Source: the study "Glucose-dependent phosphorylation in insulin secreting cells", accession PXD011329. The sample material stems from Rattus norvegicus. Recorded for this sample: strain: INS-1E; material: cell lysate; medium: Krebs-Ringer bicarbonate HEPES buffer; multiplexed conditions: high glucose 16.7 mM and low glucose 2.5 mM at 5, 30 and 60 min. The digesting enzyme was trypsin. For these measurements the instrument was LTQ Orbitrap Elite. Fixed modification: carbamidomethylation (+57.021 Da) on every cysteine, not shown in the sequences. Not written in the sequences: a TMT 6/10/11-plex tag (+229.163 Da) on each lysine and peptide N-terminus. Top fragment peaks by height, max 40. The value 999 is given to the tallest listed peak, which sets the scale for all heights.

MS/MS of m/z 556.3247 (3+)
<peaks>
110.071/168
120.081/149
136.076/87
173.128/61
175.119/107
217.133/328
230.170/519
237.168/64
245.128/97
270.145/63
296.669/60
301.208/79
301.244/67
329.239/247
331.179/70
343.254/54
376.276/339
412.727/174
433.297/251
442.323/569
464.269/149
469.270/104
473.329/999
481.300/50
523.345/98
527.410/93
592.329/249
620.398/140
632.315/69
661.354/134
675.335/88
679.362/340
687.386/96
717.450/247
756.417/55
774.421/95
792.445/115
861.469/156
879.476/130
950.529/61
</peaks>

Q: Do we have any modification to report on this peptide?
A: Negative.

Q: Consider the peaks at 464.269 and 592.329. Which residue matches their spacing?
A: The gap amounts to 128.060; the matching residue is glutamine (Q) at residue mass 128.059.

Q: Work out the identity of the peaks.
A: 376.276 y1 +K, 473.329 y2 +P, 237.168 y2 2+, 620.398 y3 +F, 717.450 y4 +P, 301.208 b1 +A, 464.269 b2 +Y, 592.329 b3 +Q, 679.362 b4 +S, 792.445 b5 +L, 879.476 b6 +S, 661.354 b4-H2O, 861.469 b6-H2O, 217.133 internal PF-CO, 245.128 internal PF, 120.081 immonium F, 136.076 immonium Y, 230.170 tag ion

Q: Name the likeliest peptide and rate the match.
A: AYQSLSAPFPK
Confidence: confident, 99%